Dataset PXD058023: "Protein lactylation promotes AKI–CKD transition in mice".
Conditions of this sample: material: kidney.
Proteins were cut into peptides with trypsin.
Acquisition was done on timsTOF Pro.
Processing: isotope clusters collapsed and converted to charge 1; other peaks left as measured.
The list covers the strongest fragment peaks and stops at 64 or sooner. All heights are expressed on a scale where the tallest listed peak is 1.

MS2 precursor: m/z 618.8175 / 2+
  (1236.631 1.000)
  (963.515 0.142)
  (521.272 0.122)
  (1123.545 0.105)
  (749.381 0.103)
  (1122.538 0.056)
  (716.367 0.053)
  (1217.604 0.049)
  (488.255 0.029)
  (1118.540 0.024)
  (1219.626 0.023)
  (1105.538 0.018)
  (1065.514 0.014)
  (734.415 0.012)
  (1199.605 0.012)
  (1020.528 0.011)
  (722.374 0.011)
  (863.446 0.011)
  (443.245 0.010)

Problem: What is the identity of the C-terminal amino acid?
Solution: Lysine, symbol K.

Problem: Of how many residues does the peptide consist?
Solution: A total of 9 residues.

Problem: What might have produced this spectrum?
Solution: LC(cam)K(hib)EVPNYK [probable]

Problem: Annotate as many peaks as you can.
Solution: 1236.631 is precursor+; 963.515 is y_7+; 521.272 is y_4+; 1123.545 is y_8+; 749.381 is y_6+; 716.367 is b_5+; 488.255 is b_3+; 1105.538 is y_8-H2O+

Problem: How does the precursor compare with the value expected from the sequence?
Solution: The computed m/z is 618.8183; the error is therefore -1.3 ppm.